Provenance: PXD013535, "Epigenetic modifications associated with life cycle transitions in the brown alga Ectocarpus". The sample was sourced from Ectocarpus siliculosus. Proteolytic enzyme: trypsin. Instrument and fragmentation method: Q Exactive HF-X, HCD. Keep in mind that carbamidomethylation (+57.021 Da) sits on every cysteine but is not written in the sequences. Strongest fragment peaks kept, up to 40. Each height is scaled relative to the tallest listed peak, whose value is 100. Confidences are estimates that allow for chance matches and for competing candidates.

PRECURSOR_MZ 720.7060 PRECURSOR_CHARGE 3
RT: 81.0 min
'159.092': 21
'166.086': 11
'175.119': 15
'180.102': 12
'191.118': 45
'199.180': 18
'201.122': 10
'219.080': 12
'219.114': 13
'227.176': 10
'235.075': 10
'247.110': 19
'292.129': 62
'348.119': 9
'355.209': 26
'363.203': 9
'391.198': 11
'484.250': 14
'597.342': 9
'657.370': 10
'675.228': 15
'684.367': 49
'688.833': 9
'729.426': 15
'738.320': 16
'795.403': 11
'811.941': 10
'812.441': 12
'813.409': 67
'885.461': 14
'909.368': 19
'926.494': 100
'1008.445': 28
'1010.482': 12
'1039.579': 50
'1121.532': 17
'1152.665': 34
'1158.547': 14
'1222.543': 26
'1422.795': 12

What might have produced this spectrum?
1. SGFVM[+15.9949]AEGGGVLILESLEHAK	99%

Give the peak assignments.
199.180 internal LI-28, 201.122 y2-17, 219.080 internal M[+15.9949]A, 227.176 internal LI, 247.110 internal VM[+15.9949], 292.129 b3, 355.209 y3, 363.203 a4, 391.198 b4, 484.250 y4, 684.367 y6, 738.320 b7, 795.403 y7-18, 811.941 y16^2, 812.441 y16^2 M+1, 813.409 y7, 885.461 y17^2, 909.368 b10, 926.494 y8, 1008.445 b11, 1039.579 y9, 1121.532 b12, 1152.665 y10, 1422.795 y14

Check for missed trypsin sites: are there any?
Zero.

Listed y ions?
y3, y4, y6, y7, y8, y9, y10, y14, y16 and y17.

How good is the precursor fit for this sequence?
The mass error is +1.3 ppm, as the calculated m/z is 720.7050.